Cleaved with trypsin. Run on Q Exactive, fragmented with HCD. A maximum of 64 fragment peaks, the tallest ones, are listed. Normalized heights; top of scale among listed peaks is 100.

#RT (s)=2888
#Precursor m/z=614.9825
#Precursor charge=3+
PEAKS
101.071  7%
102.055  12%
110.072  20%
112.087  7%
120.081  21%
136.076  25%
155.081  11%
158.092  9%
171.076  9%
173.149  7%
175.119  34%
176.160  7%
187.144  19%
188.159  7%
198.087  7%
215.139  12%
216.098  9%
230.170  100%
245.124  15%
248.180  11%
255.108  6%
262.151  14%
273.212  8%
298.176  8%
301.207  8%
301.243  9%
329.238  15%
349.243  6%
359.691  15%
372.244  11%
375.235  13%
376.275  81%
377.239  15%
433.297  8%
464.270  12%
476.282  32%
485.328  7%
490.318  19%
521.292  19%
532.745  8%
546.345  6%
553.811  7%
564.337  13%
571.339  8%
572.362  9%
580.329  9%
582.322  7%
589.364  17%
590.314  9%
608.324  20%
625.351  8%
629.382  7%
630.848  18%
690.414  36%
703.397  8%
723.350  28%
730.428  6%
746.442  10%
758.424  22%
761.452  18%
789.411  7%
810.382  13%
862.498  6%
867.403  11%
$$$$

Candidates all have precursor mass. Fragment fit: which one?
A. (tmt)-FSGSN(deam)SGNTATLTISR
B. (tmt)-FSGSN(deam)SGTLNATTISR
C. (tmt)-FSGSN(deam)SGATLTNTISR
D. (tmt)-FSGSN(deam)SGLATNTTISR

(tmt)-FSGSN(deam)SGNTATLTISR, labeled A. Looking at matched b and y ions, we get 15 for A, 11 for B, 12 for C and 11 for D.

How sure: 99%
Peak labels: 112.087 imm R-NH3, 120.081 imm F, 158.092 y_1-NH3, 175.119 y_1, 230.170 cleaved tag, 245.124 y_2-NH3, 262.151 y_2, 349.243 a_1, 375.235 y_3, 377.239 b_1, 464.270 b_2, 476.282 y_4, 521.292 b_3, 580.329 a_4, 589.364 y_5, 590.314 b_4-H2O, 608.324 b_4, 690.414 y_6, 723.350 b_5, 761.452 y_7, 810.382 b_6, 862.498 y_8, 867.403 b_7